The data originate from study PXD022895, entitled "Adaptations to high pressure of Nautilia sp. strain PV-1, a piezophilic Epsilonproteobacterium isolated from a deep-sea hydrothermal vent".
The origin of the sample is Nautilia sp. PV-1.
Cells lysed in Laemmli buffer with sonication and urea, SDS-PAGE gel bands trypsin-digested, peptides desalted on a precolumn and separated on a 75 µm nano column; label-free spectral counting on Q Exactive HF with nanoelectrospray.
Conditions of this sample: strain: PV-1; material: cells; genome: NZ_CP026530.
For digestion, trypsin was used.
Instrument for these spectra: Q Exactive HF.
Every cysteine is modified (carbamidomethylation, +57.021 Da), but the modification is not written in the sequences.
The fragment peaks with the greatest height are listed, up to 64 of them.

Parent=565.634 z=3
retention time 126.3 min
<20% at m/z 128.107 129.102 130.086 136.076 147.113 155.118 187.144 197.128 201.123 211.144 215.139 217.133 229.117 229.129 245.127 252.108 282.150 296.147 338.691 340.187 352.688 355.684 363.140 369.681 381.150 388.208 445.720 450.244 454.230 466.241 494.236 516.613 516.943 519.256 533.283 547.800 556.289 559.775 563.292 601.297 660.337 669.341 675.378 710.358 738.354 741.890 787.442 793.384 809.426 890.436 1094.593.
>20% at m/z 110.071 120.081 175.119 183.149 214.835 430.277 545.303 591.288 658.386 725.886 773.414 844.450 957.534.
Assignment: FPIENHLADIDALAR
Confidence: near certain, 99%
Runners-up: none in contention
Modifications: none | Calculated monoisotopic mass: 1693.8788 Da | Matched intensity: 73% | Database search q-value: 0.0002 | Order not fixed by the main ion series: E4-N5, A12-A14
Ions assigned: imm(F) at 120.081, y8 at 844.450, y5 at 545.303, y4 at 430.277, y7 at 773.414, y6 at 658.386, internal PI-28 at 183.149, y9 at 957.534, y1 at 175.119, imm(H) at 110.071, y13^2+ at 725.886, internal PIENH at 591.288, a2 at 217.133, b6 at 738.354, y12-18^2+ at 660.337, y10^2+ at 547.800, b6^2+ at 369.681, y14^3+ isotope at 516.943, internal PI at 211.144, y12^2+ at 669.341, y14^3+ at 516.613, b9^2+ at 519.256, internal ENH at 381.150, internal IENH at 494.236, a6 at 710.358, b2 at 245.127, internal DI-28 at 201.123, internal ENH-18 at 363.140, y10 at 1094.593, internal PIE at 340.187, internal NH at 252.108, b5 at 601.297, internal DI at 229.117, internal PIEN at 454.230, y2-17 at 229.129